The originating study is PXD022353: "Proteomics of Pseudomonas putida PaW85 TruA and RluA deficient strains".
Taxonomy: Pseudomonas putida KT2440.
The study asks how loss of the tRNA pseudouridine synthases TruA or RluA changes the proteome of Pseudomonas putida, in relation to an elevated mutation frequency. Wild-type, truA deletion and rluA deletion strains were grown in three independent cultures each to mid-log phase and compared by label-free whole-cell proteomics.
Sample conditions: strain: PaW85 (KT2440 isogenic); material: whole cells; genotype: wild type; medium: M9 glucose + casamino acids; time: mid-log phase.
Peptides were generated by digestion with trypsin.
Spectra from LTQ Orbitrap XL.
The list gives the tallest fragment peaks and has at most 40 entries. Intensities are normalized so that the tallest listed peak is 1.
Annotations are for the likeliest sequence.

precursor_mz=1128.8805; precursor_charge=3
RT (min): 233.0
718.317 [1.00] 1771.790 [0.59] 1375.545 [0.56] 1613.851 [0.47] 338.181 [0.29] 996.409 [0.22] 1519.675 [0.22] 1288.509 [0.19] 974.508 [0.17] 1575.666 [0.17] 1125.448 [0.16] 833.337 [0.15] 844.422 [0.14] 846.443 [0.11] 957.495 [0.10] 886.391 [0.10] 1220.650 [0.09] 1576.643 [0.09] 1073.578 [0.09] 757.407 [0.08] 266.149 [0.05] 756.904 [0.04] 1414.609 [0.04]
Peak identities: 718.317 is y6, 756.904 is b14++, 833.337 is y7, 844.422 is b8, 886.391 is y15++, 957.495 is b9, 996.409 is y8, 1125.448 is y9, 1288.509 is y10, 1375.545 is y11, 1575.666 is y13, 1613.851 is b15, 1771.790 is y15
Top candidate: KDEPFGAVIQSLNLTPVSISYEYDPC[+57.0215]DQAK
Match confidence: very likely, 90%
PTMs: carbamidomethylation on C26
Chemical formula: C150H230N36O51S
Calculated mass: 3383.6231 Da
Precursor mass error: -1.0 ppm
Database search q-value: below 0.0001
Source protein: Phospholipid/glycerol acyltransferase domain-containing protein (PP_0756, Q88PU2)
Protein positions: 252-281
Neutral mass: 3383.620 Da